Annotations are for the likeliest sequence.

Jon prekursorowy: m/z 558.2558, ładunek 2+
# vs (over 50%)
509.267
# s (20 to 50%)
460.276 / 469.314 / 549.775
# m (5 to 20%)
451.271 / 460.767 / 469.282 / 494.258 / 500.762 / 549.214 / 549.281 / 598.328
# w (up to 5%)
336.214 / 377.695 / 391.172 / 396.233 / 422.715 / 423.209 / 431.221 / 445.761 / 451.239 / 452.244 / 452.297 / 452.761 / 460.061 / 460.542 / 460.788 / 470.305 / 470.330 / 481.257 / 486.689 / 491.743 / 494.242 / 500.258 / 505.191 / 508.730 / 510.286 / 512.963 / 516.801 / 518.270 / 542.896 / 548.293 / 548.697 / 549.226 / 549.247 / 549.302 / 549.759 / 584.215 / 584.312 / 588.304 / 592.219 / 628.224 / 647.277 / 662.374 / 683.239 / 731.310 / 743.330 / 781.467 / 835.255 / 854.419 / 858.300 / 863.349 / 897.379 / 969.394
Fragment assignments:
469.314 → y4
969.394 → b8
431.221 → y7-98^2
549.214 → b5-98
743.330 → b7-98
509.267 → prec-98^2
549.247 → prec-18^2
Best candidate: GVS(ph)RS(ph)PPKK
Est. probability: 99%
Elemental formula: C41H76N14O18P2; Theoretical neutral mass: 1114.4937 Da; Error: +3.0 ppm; Intensity explained: 36%; Bond coverage: 2 of 8; Residues whose order the peaks leave open: G1-S5, P6-K8

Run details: organism=Homo sapiens. Recorded for this sample: strain: HEK293T; material: cell lysate; extract: TiO2 phosphopeptide enrichment. Protease used: trypsin.